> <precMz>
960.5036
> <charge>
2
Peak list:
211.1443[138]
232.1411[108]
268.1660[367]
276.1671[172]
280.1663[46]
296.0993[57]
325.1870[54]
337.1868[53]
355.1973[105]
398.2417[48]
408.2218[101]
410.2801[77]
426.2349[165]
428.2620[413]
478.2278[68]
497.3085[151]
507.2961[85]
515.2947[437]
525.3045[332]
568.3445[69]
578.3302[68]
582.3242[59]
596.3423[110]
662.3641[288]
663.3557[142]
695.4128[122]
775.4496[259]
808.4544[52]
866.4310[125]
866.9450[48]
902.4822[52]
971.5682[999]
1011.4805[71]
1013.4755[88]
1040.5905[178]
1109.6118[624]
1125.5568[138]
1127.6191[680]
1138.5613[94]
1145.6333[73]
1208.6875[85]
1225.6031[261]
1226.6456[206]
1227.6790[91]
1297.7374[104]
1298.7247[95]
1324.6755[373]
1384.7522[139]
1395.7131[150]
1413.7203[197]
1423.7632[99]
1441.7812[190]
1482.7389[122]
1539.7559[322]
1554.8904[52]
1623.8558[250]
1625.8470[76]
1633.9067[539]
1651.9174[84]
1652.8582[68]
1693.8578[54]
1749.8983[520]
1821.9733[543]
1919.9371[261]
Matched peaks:
232.1411	y2
428.2620	y4
515.2947	y5
662.3641	y6
775.4496	y7
971.5682	y9
1138.5613	y10
1225.6031	y11
1324.6755	y12
1395.7131	y13
1482.7389	y14
1539.7559	y15
1652.8582	y16
1749.8983	y17
268.1660	b3
525.3045	b6
596.3423	b7
695.4128	b8
1040.5905	y10-H3PO4
1127.6191	y11-H3PO4
1297.7374	y13-H3PO4
1384.7522	y14-H3PO4
1441.7812	y15-H3PO4
1651.9174	y17-H3PO4
866.9450	y17-NH3²⁺
507.2961	b6-H2O
578.3302	b7-H2O
497.3085	a6
568.3445	a7
211.1443	int(LP)
355.1973	int(PLGS)
426.2349	int(PLGSA)
1298.7247	y13-H3PO4+i
Leading candidate: GLPLGSAVSS(ph)PVLFSPVGR
Reliability: 99%
PTMs: phosphorylation on S10; Chemical formula: C84H139N22O27P; Theoretical neutral mass: 1918.9918 Da; Precursor mass error: +0.5 ppm; Bond coverage: 14 of 18; From protein: Nuclear pore complex protein Nup133 (NUP133, Q8WUM0); Protein's organism: Homo sapiens; Neutral mass: 1918.993 Da; Stretches of unproven order: G1-L2, P11-V12, P16-V17, G18-R19

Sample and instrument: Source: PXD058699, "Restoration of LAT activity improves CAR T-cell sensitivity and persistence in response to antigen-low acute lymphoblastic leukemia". Sample species: Homo sapiens. The proteins were cleaved with trypsin. Measured on Q Exactive HF-X. Fragments with a clear isotope pattern were recalculated as singly charged ions.